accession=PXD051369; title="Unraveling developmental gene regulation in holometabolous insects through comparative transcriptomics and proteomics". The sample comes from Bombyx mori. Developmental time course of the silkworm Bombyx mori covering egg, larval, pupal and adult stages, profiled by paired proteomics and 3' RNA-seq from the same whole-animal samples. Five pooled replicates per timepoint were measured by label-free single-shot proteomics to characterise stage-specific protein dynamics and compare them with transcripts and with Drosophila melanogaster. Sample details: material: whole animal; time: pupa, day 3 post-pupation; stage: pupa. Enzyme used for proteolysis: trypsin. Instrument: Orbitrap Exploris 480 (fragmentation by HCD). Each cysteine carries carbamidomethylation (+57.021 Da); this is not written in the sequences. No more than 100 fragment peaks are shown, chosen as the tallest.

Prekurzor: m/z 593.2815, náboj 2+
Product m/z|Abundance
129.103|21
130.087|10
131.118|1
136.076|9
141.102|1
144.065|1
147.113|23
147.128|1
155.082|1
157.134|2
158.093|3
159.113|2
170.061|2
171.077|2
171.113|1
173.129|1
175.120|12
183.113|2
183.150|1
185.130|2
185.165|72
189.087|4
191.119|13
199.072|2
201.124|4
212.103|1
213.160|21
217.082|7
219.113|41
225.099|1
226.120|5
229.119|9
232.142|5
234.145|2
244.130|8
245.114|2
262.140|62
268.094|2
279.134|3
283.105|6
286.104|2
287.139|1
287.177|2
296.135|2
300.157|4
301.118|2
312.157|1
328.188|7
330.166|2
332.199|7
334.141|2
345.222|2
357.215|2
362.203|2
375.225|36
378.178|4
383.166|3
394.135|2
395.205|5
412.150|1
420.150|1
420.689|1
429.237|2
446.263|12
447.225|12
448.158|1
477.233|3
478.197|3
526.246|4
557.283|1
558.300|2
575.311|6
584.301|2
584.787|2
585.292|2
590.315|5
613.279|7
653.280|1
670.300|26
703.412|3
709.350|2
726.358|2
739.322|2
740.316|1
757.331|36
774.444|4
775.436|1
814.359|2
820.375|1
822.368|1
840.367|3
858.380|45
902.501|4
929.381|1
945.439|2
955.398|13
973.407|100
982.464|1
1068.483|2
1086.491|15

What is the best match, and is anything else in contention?
VLDTSGSMYGR
Reliability: confident, 99%

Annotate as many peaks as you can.
- y9, 973.407
- a2, 185.165
- y8, 858.380
- y7, 757.331
- y6, 670.300
- b2, 213.160
- y10, 1086.491
- y9-H2O, 955.398
- y1, 175.120
- immonium Y, 136.076
- LD internal, 229.119
- b3, 328.188
- y5, 613.279
- DT internal, 217.082
- y2, 232.142
- y3, 395.205
- TS internal, 189.087
- LD-CO internal, 201.124
- y4, 526.246
- y3-NH3, 378.178
- y1-NH3, 158.093
- y8-H2O, 840.367
- y9-H2O 2+, 478.197
- TS-H2O internal, 171.077
- LDT internal, 330.166
- y10-H2O, 1068.483
- DT-H2O internal, 199.072
- b4, 429.237
- y7-H2O, 739.322
- y8-H2O 2+, 420.689
- LDT-H2O internal, 312.157
- y6-NH3, 653.280

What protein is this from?
Inter-alpha-trypsin inhibitor heavy chain H4-like (A0A8R2HM57), residues 321 to 331; the same sequence is also encoded elsewhere (other genes: 3).

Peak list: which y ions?
y1, y2, y3, y4, y5, y6, y7, y8, y9 and y10.

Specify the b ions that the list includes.
b2, b3 and b4.